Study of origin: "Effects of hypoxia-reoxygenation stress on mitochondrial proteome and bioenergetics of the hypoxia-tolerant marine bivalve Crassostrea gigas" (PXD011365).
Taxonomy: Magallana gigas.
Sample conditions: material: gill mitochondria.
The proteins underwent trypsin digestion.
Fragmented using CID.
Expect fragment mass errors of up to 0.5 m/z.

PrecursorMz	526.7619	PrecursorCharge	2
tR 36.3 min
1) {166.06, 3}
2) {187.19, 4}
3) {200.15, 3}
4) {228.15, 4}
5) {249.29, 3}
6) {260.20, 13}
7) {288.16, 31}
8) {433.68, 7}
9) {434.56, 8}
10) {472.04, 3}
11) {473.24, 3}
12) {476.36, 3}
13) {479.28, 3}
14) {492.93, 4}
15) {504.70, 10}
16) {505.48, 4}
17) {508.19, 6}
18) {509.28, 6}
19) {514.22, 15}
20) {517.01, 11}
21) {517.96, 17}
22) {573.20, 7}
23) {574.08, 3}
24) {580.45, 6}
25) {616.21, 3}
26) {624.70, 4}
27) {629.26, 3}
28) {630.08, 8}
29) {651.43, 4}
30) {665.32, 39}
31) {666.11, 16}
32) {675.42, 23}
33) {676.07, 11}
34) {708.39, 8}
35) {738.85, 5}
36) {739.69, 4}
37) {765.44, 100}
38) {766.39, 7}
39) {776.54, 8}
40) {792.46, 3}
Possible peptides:
1) TWGGATFQGK (confidence 0.99)
Formula: C48H69N13O14
Calculated mass: 1051.5087 Da
Intensity explained: 47%
Backbone bonds with an ion: 6 of 9
Precursor neutral mass: 1051.509 Da
Order not fixed by the main ion series: F7-K10
Fragment ions:
1) {166.06, 3} [n/a]
2) {187.19, 4} [y2-NH3]
3) {200.15, 3} [n/a]
4) {228.15, 4} [n/a]
5) {249.29, 3} [n/a]
6) {260.20, 13} [a2]
7) {288.16, 31} [b2]
8) {433.68, 7} [n/a]
9) {434.56, 8} [n/a]
10) {472.04, 3} [n/a]
11) {473.24, 3} [n/a]
12) {476.36, 3} [y9^2+]
13) {479.28, 3} [y4]
14) {492.93, 4} [n/a]
15) {504.70, 10} [n/a]
16) {505.48, 4} [n/a]
17) {508.19, 6} [n/a]
18) {509.28, 6} [n/a]
19) {514.22, 15} [n/a]
20) {517.01, 11} [n/a]
21) {517.96, 17} [p-H2O^2+]
22) {573.20, 7} [n/a]
23) {574.08, 3} [n/a]
24) {580.45, 6} [y5]
25) {616.21, 3} [n/a]
26) {624.70, 4} [n/a]
27) {629.26, 3} [n/a]
28) {630.08, 8} [n/a]
29) {651.43, 4} [y6]
30) {665.32, 39} [n/a]
31) {666.11, 16} [n/a]
32) {675.42, 23} [n/a]
33) {676.07, 11} [n/a]
34) {708.39, 8} [y7]
35) {738.85, 5} [n/a]
36) {739.69, 4} [n/a]
37) {765.44, 100} [y8]
38) {766.39, 7} [y8 iso1]
39) {776.54, 8} [n/a]
40) {792.46, 3} [n/a]